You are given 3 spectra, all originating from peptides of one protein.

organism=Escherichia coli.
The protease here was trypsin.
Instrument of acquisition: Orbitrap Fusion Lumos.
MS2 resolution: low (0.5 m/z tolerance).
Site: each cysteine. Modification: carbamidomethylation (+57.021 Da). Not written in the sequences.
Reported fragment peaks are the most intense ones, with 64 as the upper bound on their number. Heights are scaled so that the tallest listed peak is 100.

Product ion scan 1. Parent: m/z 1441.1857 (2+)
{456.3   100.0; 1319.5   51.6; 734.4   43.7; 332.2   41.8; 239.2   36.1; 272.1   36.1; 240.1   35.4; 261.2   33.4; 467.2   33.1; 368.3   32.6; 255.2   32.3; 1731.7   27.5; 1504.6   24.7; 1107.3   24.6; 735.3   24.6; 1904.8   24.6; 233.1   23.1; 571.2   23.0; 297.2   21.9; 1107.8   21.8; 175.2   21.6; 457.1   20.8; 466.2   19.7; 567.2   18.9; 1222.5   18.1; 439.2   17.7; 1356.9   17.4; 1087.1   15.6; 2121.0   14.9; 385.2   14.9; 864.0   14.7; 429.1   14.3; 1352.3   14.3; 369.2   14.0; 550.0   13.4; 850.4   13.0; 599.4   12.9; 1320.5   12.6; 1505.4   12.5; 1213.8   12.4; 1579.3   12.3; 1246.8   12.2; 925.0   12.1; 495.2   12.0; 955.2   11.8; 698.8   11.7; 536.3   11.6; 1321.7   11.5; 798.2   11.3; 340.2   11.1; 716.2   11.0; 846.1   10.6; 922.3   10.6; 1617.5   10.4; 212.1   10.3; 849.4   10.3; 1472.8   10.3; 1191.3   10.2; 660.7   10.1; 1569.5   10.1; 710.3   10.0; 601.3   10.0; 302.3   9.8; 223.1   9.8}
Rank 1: QKGAVPYAYTANLGQPDEEDYDAIPR
Confidence: 99%
Fragment annotation:
ion	m/z
y(1)	175.2
b(2)-H2O	239.2
y(2)	272.1
b(3)-NH3	297.2
b(4)-NH3 or y(3)-NH3	368.3
y(3) or b(4)	385.2
y(4)-NH3	439.2
y(4)	456.3
y(4) M+1	457.1
b(5)-H2O	466.2
b(5)-NH3	467.2
y(5)	571.2
y(6)	734.4
y(6) M+1	735.3
y(7)	849.4
y(9)	1107.3
y(10)	1222.5
y(11)	1319.5
y(11) M+1	1320.5
y(13)	1504.6
y(13) M+1	1505.4
y(15)	1731.7

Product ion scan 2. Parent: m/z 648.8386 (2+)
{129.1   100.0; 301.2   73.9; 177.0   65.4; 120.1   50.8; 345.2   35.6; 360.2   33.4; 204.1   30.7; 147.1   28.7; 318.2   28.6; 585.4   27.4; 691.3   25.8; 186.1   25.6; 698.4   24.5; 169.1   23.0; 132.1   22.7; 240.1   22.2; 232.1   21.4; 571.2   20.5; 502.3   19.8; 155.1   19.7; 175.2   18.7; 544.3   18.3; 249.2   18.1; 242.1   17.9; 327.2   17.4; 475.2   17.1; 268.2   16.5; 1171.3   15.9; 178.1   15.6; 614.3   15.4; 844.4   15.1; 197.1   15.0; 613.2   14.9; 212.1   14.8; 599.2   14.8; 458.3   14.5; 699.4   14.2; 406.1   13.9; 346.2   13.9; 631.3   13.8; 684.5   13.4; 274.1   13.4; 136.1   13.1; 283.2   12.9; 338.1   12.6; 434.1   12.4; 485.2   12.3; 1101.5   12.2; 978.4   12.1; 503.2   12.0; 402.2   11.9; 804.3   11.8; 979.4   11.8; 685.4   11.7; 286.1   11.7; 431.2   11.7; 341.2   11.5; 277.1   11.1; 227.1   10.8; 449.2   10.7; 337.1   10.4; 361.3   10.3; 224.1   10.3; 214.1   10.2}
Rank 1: FEQGHPVALNGK
Confidence: 99%
Fragment annotation:
ion	m/z
y(1)-H2O	129.1
y(1)	147.1
y(2)-H2O	186.1
y(2)	204.1
a(2)	249.2
b(2)	277.1
y(6)^2 or y(3)-NH3	301.2
y(3)	318.2
y(4)	431.2
y(5)-NH3	485.2
y(5)	502.3
a(5)	571.2
b(5)	599.2
y(7)	698.4
y(7) M+1	699.4

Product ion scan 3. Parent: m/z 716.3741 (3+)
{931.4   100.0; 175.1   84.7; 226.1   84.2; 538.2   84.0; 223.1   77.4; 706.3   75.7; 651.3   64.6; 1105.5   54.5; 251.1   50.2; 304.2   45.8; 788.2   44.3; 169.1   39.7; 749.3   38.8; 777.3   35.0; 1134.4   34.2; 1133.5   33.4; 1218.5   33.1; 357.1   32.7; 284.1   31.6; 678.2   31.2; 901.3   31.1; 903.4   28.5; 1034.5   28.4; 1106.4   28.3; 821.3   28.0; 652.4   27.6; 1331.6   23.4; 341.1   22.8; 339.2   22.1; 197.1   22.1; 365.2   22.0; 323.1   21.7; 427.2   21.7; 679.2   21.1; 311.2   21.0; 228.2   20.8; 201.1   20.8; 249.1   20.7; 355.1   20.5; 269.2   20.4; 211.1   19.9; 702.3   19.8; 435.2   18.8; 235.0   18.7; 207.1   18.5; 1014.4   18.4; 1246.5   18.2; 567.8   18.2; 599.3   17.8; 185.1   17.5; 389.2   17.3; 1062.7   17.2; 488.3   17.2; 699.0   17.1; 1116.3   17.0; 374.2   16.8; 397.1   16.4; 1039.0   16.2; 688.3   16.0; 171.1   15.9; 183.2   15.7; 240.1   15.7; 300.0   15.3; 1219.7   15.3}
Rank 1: SRGIYEAPGMALLHIAYER
Confidence: 99%
Fragment annotation:
ion	m/z
y(1)	175.1
b(3)-NH3	284.1
y(2)	304.2
b(7)^2	389.2
b(4)-NH3	397.1
y(4)	538.2
y(5)	651.3
y(5) M+1	652.4
b(6)-H2O	688.3
b(6)	706.3
b(14)^2 or a(7)	749.3
b(7)	777.3
y(6)	788.2
y(7)	901.3
b(9)	931.4
y(8)	1014.4
b(11)	1133.5
b(12)	1246.5

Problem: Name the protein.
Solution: Argininosuccinate synthase (argG, Q8X9M0).

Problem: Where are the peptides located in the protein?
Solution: QKGAVPYAYTANLGQPDEEDYDAIPR (33-58), FEQGHPVALNGK (241-252), SRGIYEAPGMALLHIAYER (288-306).

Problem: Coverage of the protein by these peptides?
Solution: They cover 57 of 447 residues (13%).